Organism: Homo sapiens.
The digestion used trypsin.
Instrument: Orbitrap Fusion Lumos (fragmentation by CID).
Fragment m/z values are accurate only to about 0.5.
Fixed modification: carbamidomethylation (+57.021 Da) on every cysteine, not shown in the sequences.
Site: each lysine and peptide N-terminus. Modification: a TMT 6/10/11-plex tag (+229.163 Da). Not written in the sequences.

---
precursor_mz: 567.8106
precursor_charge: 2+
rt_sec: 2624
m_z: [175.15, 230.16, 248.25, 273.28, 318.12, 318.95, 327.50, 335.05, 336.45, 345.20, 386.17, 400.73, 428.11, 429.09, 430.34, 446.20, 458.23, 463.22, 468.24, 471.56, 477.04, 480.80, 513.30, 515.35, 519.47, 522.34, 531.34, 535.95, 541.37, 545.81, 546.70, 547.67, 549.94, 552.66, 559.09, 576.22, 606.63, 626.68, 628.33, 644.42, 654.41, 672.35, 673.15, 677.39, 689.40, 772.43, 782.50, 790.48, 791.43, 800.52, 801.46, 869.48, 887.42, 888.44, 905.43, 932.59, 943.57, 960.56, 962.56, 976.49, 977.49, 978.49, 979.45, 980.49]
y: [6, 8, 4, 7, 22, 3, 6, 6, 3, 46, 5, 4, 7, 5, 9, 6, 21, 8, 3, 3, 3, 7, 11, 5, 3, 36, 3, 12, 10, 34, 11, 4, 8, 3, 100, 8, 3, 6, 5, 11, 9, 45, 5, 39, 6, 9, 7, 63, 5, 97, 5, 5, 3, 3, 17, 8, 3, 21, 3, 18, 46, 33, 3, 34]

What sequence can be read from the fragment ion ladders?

The precursor is at m/z 567.8106, its charge is 2+, and its neutral mass is 1133.607 Da.

y fragments, read from the C-terminus, starting with one water and one proton (19.018):
y1 175.15: +156.13 = R
y2 335.05: +159.90 = C(+57.02)
y3 463.22: +128.17 = Q
y4 576.22: +113.00 = L/I
y5 677.39: +101.17 = T
y6 790.48: +113.09 = L/I
Difference between MH+ and the last y ion: 344.13 = D with the terminal +229.16

b-ion ladder, read starting at the N-terminus, from a single proton (1.007):
b1 345.20: +344.19 = D with the terminal +229.16
b2 458.23: +113.03 = L/I
b4 672.35: +214.12 = a gap that may be D + V, or L/I + T (this step gives no order)
b5 800.52: +128.17 = Q
b6 960.56: +160.04 = C(+57.02)
What remains between the final b ion and the whole peptide (MH+, less water)? 156.04 = R

Peptide: DITLQCR | calculated mass: 1133.607 Da. Telling L from I takes more than these masses.

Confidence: 99%
Identified fragments: 175.15 (y_1), 318.12 (y_2-NH3), 335.05 (y_2), 345.20 (b_1), 430.34 (a_2), 446.20 (y_3-NH3), 458.23 (b_2), 463.22 (y_3), 531.34 (a_3), 541.37 (b_3-H2O), 559.09 (p-H2O(2+)), 576.22 (y_4), 644.42 (a_4), 654.41 (b_4-H2O), 672.35 (b_4), 673.15 (b_4 M+1), 677.39 (y_5), 772.43 (y_6-H2O), 782.50 (b_5-H2O), 790.48 (y_6), 791.43 (y_6 M+1), 800.52 (b_5), 801.46 (b_5 M+1), 943.57 (b_6-NH3), 960.56 (b_6)